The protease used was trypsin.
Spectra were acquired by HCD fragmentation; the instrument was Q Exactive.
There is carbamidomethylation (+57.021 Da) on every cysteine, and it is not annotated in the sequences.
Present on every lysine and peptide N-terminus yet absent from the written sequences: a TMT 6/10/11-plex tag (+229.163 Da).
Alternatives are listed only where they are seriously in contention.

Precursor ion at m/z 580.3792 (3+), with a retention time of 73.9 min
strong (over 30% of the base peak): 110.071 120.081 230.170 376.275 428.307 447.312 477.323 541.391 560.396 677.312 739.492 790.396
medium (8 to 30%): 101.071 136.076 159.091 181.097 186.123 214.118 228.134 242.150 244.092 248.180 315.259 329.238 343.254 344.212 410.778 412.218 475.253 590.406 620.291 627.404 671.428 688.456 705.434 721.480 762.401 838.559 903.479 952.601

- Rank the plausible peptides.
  {"VVIPTVNVQLAK": "99%"}

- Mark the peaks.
  376.275 (y1), 447.312 (y2), 560.396 (y3), 688.456 (y4), 329.238 (b1), 428.307 (b2), 541.391 (b3), 739.492 (b5), 838.559 (b6), 952.601 (b7), 671.428 (y4-NH3), 721.480 (b5-H2O), 186.123 (int(VN-CO)), 214.118 (int(VN)), 228.134 (int(VQ)), 242.150 (int(QL)), 412.218 (int(PTVN)), 101.071 (Q immonium), 230.170 (cleaved tag)

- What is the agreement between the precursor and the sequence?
  Calc. m/z 580.3780, error +2.0 ppm.

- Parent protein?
  Bactericidal permeability-increasing protein (LOC100695019, A0A669D5B2), residues 428 to 439.

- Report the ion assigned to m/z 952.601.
  The peak at m/z 952.601 comes from b7, that is, the first 7 residues (VVIPTVN), charge 1+.